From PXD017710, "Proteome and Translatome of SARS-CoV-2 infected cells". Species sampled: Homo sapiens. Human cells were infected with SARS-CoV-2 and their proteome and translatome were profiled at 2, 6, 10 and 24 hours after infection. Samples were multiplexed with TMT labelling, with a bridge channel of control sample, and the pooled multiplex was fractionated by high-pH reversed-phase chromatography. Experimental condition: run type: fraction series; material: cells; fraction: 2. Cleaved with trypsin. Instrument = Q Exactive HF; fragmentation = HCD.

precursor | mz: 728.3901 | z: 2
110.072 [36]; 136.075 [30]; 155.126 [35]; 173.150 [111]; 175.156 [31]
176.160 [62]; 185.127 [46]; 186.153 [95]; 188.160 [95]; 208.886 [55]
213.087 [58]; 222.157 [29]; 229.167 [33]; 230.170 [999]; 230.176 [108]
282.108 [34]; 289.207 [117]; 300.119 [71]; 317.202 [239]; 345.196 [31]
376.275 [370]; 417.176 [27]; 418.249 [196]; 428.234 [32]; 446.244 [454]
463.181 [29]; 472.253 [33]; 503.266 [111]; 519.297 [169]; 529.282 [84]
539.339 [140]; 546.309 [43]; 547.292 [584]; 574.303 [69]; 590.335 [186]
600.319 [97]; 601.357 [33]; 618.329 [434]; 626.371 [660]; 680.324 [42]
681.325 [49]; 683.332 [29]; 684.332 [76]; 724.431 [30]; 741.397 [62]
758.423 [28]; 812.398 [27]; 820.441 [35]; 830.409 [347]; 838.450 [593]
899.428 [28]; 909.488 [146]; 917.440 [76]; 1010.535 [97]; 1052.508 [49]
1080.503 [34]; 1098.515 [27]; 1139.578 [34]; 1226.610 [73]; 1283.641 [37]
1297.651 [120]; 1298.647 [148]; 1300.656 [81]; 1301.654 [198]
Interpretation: (+229.16)-SETAPDSYK(+229.16)
Probability correct: 0.99
Competing matches: none in contention
PTMs: a TMT 6/10/11-plex tag on the N-terminus and a TMT 6/10/11-plex tag on K9; Calculated monoisotopic mass: 1454.7659 Da; Precursor mass error: -0.2 ppm; Matched intensity: 76%; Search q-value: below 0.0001; Residues whose order the peaks leave open: none
Peak annotations: 376.275 y1; 539.339 y2; 626.371 y3; 741.397 y4; 838.450 y5; 909.488 y6; 1010.535 y7; 1139.578 y8; 317.202 b1; 446.244 b2; 547.292 b3; 618.329 b4; 830.409 b6; 917.440 b7; 1080.503 b8; 820.441 y5-H2O; 428.234 b2-H2O; 529.282 b3-H2O; 600.319 b4-H2O; 812.398 b6-H2O; 899.428 b7-H2O; 289.207 a1; 418.249 a2; 519.297 a3; 590.335 a4; 1052.508 a8; 213.087 int(PD); 282.108 int(PDS-H2O); 300.119 int(PDS); 463.181 int(PDSY); 136.075 Imm-Y; 230.170 cleaved tag